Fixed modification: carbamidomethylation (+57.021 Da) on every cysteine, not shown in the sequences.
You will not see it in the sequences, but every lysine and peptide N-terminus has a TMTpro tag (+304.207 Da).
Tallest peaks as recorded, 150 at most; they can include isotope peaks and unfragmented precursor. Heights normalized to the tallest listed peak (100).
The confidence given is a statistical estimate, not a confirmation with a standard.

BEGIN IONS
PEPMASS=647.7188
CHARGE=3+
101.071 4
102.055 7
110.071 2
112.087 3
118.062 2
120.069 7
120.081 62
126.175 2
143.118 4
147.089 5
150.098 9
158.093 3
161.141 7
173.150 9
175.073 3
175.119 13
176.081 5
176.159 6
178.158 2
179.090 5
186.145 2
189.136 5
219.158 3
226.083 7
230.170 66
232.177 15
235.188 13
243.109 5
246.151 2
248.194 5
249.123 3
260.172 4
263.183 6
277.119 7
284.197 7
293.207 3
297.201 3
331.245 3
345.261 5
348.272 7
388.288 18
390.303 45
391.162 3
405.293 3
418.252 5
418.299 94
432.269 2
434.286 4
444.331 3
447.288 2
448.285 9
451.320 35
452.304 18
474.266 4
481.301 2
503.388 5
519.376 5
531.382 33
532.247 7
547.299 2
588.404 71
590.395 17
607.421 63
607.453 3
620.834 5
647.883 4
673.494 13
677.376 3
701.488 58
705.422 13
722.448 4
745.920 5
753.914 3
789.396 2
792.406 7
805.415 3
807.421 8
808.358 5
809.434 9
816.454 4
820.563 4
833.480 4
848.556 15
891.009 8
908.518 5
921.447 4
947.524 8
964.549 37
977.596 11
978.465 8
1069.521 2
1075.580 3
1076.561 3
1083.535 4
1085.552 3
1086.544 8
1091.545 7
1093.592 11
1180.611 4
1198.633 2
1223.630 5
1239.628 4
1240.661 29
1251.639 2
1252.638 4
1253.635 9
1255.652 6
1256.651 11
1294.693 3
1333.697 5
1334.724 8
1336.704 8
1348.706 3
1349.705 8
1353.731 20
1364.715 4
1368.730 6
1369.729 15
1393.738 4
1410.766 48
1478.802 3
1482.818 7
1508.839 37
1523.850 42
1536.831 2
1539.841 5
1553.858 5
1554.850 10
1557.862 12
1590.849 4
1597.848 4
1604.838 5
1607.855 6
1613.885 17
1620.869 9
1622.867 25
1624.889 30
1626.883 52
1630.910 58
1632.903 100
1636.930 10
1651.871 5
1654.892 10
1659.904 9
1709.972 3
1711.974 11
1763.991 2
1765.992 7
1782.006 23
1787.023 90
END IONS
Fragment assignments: 451.320 y1 +K, 607.421 y2 +R, 722.448 y3 +D, 964.549 y5 +NQ, 1093.592 y6 +E, 547.299 y6++, 1240.661 y7 +F, 620.834 y7++, 677.376 y8++ +I, 1410.766 y9 +G, 1523.850 y10 +L, 418.299 b1 +L, 531.382 b2 +L, 588.404 b3 +G, 701.488 b4 +I, 848.556 b5 +F, 977.596 b6 +E, 1334.724 b9 +NQD, 745.920 b10++ +R, 590.395 y2-NH3, 705.422 y3-NH3, 833.480 y4-NH3, 947.524 y5-NH3, 474.266 y5-NH3++, 1075.580 y6-H2O, 1076.561 y6-NH3, 1223.630 y7-NH3, 1393.738 y9-NH3, 753.914 y10-NH3++, 390.303 a1, 503.388 a2, 673.494 a4, 820.563 a5, 243.109 int. NQ, 249.123 int. FE-CO, 277.119 int. FE, 284.197 int. LGI, 391.162 int. FEN, 101.071 imm(Q), 102.055 imm(E), 112.087 imm(R-NH3), 120.081 imm(F)
Proposed peptide: LLGIFENQDRK
Match confidence: 99%
Elemental formula: C75[13C]14H147N19[15N]4O24; Error: +0.3 ppm; Share of listed intensity explained: 43%; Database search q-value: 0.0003; Protein match: Diphosphoinositol polyphosphate phosphohydrolase 2 (NUDT4, Q9NZJ9); Residues: 80-90; Species: Homo sapiens; Precursor neutral mass: 1940.135 Da

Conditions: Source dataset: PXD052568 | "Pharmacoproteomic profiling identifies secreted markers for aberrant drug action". Material from Homo sapiens was analysed. Experimental condition: strain: HepaRG. Protease: trypsin.